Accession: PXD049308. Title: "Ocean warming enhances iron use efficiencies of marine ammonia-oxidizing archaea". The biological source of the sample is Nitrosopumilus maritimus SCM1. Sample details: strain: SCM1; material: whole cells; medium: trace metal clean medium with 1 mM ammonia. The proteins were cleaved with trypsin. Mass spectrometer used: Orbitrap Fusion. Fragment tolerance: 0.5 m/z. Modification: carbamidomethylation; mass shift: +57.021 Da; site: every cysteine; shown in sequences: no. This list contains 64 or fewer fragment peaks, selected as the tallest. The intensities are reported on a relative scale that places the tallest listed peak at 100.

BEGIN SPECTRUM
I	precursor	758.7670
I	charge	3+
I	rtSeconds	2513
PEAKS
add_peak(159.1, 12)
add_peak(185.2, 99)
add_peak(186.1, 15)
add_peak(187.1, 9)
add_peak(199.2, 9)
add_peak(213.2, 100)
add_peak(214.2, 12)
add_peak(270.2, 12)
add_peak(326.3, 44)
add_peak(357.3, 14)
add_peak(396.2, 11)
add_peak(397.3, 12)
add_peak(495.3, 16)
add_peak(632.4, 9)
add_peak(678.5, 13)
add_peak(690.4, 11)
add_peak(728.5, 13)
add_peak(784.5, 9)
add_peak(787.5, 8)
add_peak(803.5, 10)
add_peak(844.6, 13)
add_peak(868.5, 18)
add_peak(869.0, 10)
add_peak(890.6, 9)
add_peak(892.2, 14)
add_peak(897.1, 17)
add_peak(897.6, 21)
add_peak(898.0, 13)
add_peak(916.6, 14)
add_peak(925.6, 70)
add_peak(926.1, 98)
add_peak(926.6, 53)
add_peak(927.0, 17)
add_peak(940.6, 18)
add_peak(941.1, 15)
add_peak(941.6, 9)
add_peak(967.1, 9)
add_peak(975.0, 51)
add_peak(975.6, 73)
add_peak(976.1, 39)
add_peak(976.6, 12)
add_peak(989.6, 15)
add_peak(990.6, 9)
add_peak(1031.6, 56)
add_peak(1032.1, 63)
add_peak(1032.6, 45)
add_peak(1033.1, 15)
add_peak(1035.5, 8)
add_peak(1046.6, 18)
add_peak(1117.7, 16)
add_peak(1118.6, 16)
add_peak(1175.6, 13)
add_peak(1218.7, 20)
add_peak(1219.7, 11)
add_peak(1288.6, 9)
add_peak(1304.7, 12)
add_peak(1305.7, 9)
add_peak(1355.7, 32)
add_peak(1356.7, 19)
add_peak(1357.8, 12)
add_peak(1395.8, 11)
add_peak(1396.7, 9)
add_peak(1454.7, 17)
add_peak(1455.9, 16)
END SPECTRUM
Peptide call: IVIVGGPAIVHTGASDAVSELIR
Confidence: 99%
Formula: C101H172N28O31 | Monoisotopic mass: 2273.2743 Da | Precursor mass error: +2.1 ppm | Explained intensity: 46% | Cleavages seen: 12 of 22 | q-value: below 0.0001 | Protein: Ornithine cyclodeaminase (Nmar_0863, A9A1C4) | Residues: 203-225 | Organism: Nitrosopumilus maritimus | Neutral mass: 2273.279 Da | Order taken from the database: I1-V2, P7-A8, G13-A14, S15-D16, A17-R23
Matched peaks:
  185.2 a2+
  213.2 b2+
  270.2 y2-H2O+ or b6++
  326.3 b3+
  495.3 y9++
  678.5 y13++
  784.5 y15++
  787.5 y7+
  868.5 y17++
  897.1 y18++
  916.6 y19-H2O++
  925.6 y19++
  975.0 y20++
  989.6 y9+
  990.6 y9+ isotope
  1031.6 y21++
  1117.7 y11+
  1218.7 y12+
  1219.7 y12+ isotope
  1355.7 y13+
  1356.7 y13+ isotope
  1454.7 y14+
  1455.9 y14+ isotope